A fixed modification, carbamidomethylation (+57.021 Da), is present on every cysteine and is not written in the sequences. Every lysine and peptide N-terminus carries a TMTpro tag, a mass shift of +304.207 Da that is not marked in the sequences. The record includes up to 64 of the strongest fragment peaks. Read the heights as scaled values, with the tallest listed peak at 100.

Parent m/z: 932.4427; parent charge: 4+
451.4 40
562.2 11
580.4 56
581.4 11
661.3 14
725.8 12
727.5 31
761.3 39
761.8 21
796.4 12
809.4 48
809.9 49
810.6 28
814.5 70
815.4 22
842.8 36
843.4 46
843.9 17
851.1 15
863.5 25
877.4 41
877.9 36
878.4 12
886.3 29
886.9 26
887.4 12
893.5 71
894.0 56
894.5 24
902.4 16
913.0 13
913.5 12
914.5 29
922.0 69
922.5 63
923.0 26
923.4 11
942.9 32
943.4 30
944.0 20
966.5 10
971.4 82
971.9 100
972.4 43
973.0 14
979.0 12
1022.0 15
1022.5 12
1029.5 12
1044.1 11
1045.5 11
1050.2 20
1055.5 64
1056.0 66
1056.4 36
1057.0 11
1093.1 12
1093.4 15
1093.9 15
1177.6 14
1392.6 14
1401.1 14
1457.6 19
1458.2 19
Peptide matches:
1. NSMHVDM[+15.9949]ADEAYSIGPAPSQQSYLSM[+15.9949]EK (prob. 0.55)
2. NSM[+15.9949]HVDMADEAYSIGPAPSQQSYLSM[+15.9949]EK (prob. 0.40)
These differ only in where the modification sits.
Protein: Methylcrotonoyl-CoA carboxylase subunit alpha, mitochondrial (MCCC1, Q96RQ3)
Matched peaks (top candidate): 451.4: y1, 580.4: y2, 581.4: y2 iso1, 661.3: b9(2+), 725.8: b10(2+), 727.5: y3, 761.3: b11(2+) or y10(2+), 796.4: y4-18, 809.4: y11(2+), 814.5: y4, 815.4: y4 iso1, 843.4: b12(2+), 886.3: b13(2+), 893.5: y13(2+), 922.0: y14(2+), 942.9: b14(2+), 971.9: b15(2+), 979.0: y15(2+), 1022.0: y16(2+), 1056.0: b17(2+), 1177.6: y7, 1401.1: b23(2+), 1457.6: b24(2+)

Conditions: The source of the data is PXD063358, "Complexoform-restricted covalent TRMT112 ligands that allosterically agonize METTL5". The sample under study is from Homo sapiens. The sample: strain: Ramos; material: cells; extract: streptavidin enrichment of probe-labelled proteins (protein-directed ABPP); method: TMT multiplex, MS3, Orbitrap; multiplexed conditions: DMSO or competitors FWG-1A, FWG-1B, FWG-2A, FWG-2B (50 µM, 3 h) followed by alkyne probes FWG-3A, FWG-3B, FWG-4A, FWG-4B (10 µM, 1 h); fraction: 06. The proteins underwent trypsin digestion. Peptides were fragmented with CID. Low-resolution MS/MS; allow 0.5 m/z on fragment masses.